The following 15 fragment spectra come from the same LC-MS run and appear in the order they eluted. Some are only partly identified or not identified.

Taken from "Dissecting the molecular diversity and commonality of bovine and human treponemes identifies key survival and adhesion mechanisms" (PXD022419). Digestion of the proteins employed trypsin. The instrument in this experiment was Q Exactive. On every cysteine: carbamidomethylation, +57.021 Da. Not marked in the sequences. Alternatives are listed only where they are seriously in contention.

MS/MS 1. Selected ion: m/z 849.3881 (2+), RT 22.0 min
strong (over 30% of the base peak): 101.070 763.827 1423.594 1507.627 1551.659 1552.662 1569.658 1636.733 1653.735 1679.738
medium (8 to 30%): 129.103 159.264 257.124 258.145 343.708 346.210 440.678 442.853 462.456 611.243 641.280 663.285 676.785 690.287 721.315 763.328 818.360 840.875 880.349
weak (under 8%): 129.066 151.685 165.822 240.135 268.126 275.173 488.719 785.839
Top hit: AGQEQAEKEETLAQK and a calcium ion in place of two protons (+37.947 Da), position not fixed by the fragments
Conf.: 40%
Matched peaks: y2 (275.173), y3 (346.210), b2 (129.066), b3 (257.124), b8 (880.349), b8(2+) (440.678), b12(2+) (676.785), b13 (1423.594), b14 (1551.659), y1-H2O (129.103), y2-NH3 (258.145), y13-NH3 (1552.662), b11-H2O(2+) (611.243), a2 (101.070), p-NH3(2+) (840.875)

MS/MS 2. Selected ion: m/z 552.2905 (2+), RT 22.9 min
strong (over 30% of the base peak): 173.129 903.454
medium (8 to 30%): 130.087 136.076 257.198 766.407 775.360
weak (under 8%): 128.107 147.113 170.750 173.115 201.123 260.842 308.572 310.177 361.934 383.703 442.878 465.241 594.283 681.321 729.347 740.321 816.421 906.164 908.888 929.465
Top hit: SISKENIYK, carrying a sodium ion in place of a proton (+21.982 Da) at an undetermined site
Conf.: 90%
Matched peaks: y1 (147.113), y2 (310.177), y6 (816.421), y7 (903.454), b2 (201.123), b6 (681.321), y1-NH3 (130.087), a2 (173.129), immonium Y (136.076)

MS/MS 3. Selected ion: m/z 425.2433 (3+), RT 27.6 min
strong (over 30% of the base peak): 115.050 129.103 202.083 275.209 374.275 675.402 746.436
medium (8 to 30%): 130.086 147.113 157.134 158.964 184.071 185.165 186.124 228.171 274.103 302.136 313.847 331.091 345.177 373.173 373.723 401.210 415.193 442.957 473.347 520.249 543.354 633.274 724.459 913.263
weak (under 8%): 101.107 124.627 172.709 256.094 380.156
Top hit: GGSNVIASDVVKK
Conf.: 99%
Modified residues: none; Precursor mass error: +3.4 ppm; Bond coverage: 9 of 12; Residues the ladder does not order: N4-V5, S8-D9
Matched peaks: y1 (147.113), y2 (275.209), y3 (374.275), y4 (473.347), y6 (675.402), y7 (746.436), y7(2+) (373.723), b2 (115.050), b3 (202.083), b5 (415.193), y1-H2O (129.103), y1-NH3 (130.086), b3-H2O (184.071), internal-VK (228.171), internal-ASD-H2O (256.094), internal-ASD (274.103), internal-SDV (302.136), internal-ASDV (373.173), immonium K (101.107)

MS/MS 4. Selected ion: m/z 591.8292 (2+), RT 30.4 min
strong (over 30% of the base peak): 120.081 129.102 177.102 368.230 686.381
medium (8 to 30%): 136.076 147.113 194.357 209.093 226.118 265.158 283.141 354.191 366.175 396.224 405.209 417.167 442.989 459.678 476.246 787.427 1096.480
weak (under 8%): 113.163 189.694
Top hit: KN(-nh3)GITPLANGSK
Conf.: 50%
Matched peaks: y1 (147.113), y4 (405.209), y5 (476.246), y7 (686.381), y8 (787.427), b2 (226.118), b3 (283.141), b4 (396.224), y1-H2O (129.102), b2-NH3 (209.093), a4 (368.230)

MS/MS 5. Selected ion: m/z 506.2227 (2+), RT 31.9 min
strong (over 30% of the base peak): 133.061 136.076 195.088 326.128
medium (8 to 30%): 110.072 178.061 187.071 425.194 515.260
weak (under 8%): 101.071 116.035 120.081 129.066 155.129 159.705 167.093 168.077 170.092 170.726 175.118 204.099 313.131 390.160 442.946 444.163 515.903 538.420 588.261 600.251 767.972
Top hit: GHMVYYGAN
Conf.: 99%
Modified residues: none; Precursor mass error: +2.8 ppm; Bond coverage: 6 of 8; Residues the ladder does not order: G1-H2, Y6-G7
Matched peaks: y1 (133.061), y2 (204.099), b2 (195.088), b3 (326.128), b4 (425.194), b5 (588.261), y1-NH3 (116.035), y2-NH3 (187.071), a2 (167.093), internal-GA-CO (101.071), internal-GA (129.066), immonium H (110.072), immonium Y (136.076)

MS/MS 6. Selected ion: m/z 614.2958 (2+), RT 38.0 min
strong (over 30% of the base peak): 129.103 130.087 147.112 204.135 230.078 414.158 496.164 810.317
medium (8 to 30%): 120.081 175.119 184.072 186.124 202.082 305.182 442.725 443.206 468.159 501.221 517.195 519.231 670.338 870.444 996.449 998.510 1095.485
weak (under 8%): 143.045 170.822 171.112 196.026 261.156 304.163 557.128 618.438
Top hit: NDGASITEITGK plus a sodium ion in place of a proton (+21.982 Da), site not determined
Conf.: 90%
Matched peaks: y1 (147.112), y2 (204.135), y3 (305.182), y6 (670.338), y8 (870.444), y10 (998.510), b2 (230.078), b8 (810.317), y1-H2O (129.103), y1-NH3 (130.087), y2-H2O (186.124), a2 (202.082)

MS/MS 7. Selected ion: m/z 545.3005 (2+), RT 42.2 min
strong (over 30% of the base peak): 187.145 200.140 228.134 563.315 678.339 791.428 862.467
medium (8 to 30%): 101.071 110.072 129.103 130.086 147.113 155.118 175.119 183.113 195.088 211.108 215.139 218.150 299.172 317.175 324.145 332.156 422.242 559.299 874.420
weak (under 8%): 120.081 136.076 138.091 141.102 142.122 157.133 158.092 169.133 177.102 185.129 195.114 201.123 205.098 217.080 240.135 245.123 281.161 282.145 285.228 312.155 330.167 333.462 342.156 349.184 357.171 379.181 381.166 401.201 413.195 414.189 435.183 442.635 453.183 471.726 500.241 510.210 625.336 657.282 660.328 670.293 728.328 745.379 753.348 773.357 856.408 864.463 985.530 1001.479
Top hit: NLAIDTISSR
Conf.: 99%
Modified residues: none; Precursor mass error: +3.5 ppm; Bond coverage: 6 of 9; Residues the ladder does not order: N1-L2, T6-I7
Matched peaks: y1 (175.119), y3 (349.184), y5 (563.315), y6 (678.339), y7 (791.428), y8 (862.467), b2 (228.134), b3 (299.172), y1-NH3 (158.092), y2-NH3 (245.123), y3-NH3 (332.156), y6-H2O (660.328), b2-NH3 (211.108), b3-H2O (281.161), b3-NH3 (282.145), a2 (200.140), internal-LA-CO (157.133), internal-IS-H2O (183.113), internal-LA (185.129), internal-TI-CO (187.145), internal-IS (201.123), internal-TI (215.139), internal-DT (217.080), internal-IDT-H2O (312.155), internal-IDT (330.167), internal-AIDT (401.201)

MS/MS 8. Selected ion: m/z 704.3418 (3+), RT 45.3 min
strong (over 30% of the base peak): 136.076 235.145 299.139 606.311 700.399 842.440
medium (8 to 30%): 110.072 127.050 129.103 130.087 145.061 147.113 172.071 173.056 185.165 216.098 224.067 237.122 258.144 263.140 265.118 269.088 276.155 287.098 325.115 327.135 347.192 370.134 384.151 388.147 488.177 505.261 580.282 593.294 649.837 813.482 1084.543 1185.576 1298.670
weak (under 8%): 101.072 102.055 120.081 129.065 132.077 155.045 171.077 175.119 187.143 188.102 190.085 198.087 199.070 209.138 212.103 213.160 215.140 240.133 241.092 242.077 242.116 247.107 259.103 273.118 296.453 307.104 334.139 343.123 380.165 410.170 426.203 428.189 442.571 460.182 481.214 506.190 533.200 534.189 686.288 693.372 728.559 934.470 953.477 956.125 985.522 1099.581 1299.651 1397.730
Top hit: N(deam)GNTYYVLTNQHVTGTAEK
Conf.: 70%
Close rivals: NGN(deam)TYYVLTNQHVTGTAEK, 30%
Matched peaks, taking the likeliest candidate: y1 (147.113), y2 (276.155), y3 (347.192), y5 (505.261), y6 (606.311), y8 (842.440), y10 (1084.543), y11 (1185.576), y11(2+) (593.294), y12 (1298.670), y12(2+) (649.837), y13 (1397.730), b2 (173.056), b3 (287.098), b4 (388.147), y1-H2O (129.103), y1-NH3 (130.087), y2-H2O (258.144), y9-NH3 (953.477), b2-H2O (155.045), b3-H2O (269.088), b4-H2O (370.134), b5-H2O (533.200), b5-NH3 (534.189), a2 (145.061), a3 (259.103), internal-GN (172.071), internal-VL-CO (185.165), internal-LT-CO (187.143), internal-NT-CO (188.102), internal-NT-H2O (198.087), internal-VL (213.160), internal-LT (215.140), internal-NT (216.098), internal-YV-CO (235.145), internal-TY-CO (237.122), internal-TY-H2O (247.107), internal-YV (263.140), internal-TY (265.118), internal-GNT (273.118), internal-YY-CO (299.139), internal-YY (327.135), internal-NQH (380.165), internal-YYV (426.203), internal-TNQH (481.214), immonium Q (101.072), immonium E (102.055), immonium H (110.072), immonium Y (136.076)

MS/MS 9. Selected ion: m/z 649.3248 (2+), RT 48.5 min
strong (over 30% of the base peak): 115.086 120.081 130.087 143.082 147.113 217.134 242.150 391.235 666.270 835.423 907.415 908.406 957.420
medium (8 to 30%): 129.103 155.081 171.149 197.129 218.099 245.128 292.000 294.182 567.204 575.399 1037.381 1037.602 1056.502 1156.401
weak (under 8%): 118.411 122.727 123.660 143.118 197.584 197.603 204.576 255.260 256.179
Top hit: AAVVGDTVGDPFK with a sodium ion in place of a proton (+21.982 Da) (unlocalised)
Conf.: 90%
Matched peaks: y1 (147.113), y2 (294.182), y3 (391.235), y10 (1056.502), b2 (143.082), b3 (242.150), b10 (907.415), y1-H2O (129.103), y1-NH3 (130.087), a2 (115.086), internal-PF-CO (217.134), internal-PF (245.128), immonium F (120.081)

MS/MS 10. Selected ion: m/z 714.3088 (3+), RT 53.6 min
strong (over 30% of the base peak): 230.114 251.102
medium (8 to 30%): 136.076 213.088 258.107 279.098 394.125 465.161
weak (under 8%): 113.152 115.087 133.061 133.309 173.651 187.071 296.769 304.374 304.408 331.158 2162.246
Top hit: DYDAAVIATGHCGFGM(ox)GATPN
Conf.: 55%
Close rivals: DYDAAVIATGH(ox)CGFGMGATPN, 35%
Matched peaks, taking the likeliest candidate: y1 (133.061), y2 (230.114), y3 (331.158), b2 (279.098), b3 (394.125), b4 (465.161), y2-NH3 (213.088), a2 (251.102), internal-DA (187.071), internal-DAA (258.107), immonium Y (136.076)

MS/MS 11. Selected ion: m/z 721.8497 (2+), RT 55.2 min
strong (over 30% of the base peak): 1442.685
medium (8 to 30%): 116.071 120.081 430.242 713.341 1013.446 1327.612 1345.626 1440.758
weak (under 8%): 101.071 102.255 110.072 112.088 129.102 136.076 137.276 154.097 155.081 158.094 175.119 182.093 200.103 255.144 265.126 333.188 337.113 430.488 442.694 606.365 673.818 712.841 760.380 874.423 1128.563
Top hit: QADITAYIDSARP and a sodium ion in place of a proton (+21.982 Da), position not fixed by the fragments
Conf.: 35%
Matched peaks: y1 (116.071), y4 (430.242), b2 (200.103), b3 (337.113), b9 (1013.446), b12 (1327.612), y2-NH3 (255.144), b2-H2O (182.093), a1 (101.071), p-H2O(2+) (712.841), p-NH3(2+) (713.341), p (1442.685), immonium R-NH3 (112.088), immonium Y (136.076)

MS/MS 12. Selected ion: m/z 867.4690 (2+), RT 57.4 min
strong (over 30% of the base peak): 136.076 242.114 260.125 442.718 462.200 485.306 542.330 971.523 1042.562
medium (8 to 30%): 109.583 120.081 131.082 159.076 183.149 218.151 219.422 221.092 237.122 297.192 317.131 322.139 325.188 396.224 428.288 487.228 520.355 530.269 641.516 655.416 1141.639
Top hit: SATYGLVAGCVIGGPIAK
Conf.: 99%
Modified residues: only the fixed ones; Precursor mass error: +3.0 ppm; Bond coverage: 10 of 17; Residues the ladder does not order: S1-A2, Y4-L6, G9-V11, P15-I16, A17-K18
Matched peaks: y2 (218.151), y4 (428.288), y5 (485.306), y6 (542.330), y7 (655.416), y10 (971.523), y11 (1042.562), y12 (1141.639), b2 (159.076), b3 (260.125), b3-H2O (242.114), b5-H2O (462.200), a2 (131.082), internal-YG (221.092), internal-TYG (322.139), internal-IGGP (325.188), immonium Y (136.076)

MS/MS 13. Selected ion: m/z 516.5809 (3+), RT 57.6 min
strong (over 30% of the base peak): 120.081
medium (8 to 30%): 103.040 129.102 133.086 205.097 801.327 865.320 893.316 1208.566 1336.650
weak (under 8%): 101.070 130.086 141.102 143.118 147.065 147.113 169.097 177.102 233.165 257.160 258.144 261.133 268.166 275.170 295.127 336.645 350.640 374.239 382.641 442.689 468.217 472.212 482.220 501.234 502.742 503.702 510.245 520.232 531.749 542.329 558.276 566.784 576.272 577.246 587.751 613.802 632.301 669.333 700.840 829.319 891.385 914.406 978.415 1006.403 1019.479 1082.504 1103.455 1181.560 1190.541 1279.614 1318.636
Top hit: FGFIGGM(ox)EIPAVQK, carrying a calcium ion in place of two protons (+37.947 Da) at an undetermined site
Conf.: 90%
Matched peaks: y1 (147.113), y2 (275.170), y3 (374.239), y5 (542.329), b2 (205.097), b8 (893.316), b9 (1006.403), b10 (1103.455), y1-H2O (129.102), y1-NH3 (130.086), y2-H2O (257.160), y2-NH3 (258.144), y10-CH4SO (1019.479), y13-CH4SO (1336.650), b8-CH4SO (829.319), a2 (177.102), a8 (865.320), internal-PA-CO (141.102), internal-PA (169.097), internal-PAV (268.166), immonium Q (101.070), immonium F (120.081)

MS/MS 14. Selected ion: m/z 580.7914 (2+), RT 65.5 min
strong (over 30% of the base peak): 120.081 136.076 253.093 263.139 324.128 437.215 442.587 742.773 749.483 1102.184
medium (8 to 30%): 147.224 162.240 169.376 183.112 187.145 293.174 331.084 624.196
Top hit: DHAIFSQVPF
Conf.: 75%
Matched peaks: y2 (263.139), b2 (253.093), b3 (324.128), b4 (437.215), immonium F (120.081)

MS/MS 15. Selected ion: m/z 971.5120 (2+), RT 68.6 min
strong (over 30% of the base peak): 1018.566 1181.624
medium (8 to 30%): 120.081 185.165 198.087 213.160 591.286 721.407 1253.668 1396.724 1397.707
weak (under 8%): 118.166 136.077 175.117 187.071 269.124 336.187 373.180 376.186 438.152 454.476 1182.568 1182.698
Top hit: VLFEGGSAYPVTLNATFR
Conf.: 80%
Close rivals: VLFDAGSAYPVTLNATFR, 5%
Matched peaks, taking the likeliest candidate: y1 (175.117), y6 (721.407), y9 (1018.566), y10 (1181.624), y13 (1396.724), b2 (213.160), y5-NH3 (591.286), a2 (185.165), internal-EG (187.071), immonium F (120.081), immonium Y (136.077)